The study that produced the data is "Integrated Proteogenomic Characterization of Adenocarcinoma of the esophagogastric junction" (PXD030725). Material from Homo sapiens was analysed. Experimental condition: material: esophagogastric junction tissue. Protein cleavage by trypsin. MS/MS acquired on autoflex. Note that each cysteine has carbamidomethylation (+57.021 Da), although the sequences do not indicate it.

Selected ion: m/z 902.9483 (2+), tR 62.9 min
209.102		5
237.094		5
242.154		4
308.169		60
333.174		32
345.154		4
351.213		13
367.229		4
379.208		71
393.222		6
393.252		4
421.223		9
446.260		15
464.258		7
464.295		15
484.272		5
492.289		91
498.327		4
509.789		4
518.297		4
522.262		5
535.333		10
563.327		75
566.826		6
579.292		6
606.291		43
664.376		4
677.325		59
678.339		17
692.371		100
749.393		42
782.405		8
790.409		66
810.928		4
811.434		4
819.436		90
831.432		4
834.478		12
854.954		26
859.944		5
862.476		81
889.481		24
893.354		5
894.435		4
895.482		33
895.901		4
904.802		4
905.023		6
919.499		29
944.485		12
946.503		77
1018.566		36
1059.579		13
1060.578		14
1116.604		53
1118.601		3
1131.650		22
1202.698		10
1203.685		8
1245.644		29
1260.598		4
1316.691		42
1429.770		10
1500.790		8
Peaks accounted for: {"y8": 944.485, "prec-NH3^2": 894.435}
Proposed peptides:
1) LGFEVDAEGFVTHVER, 60%
2) PSFSTRNAGIEAQDRR, 10%
Measured neutral mass: 1803.882 Da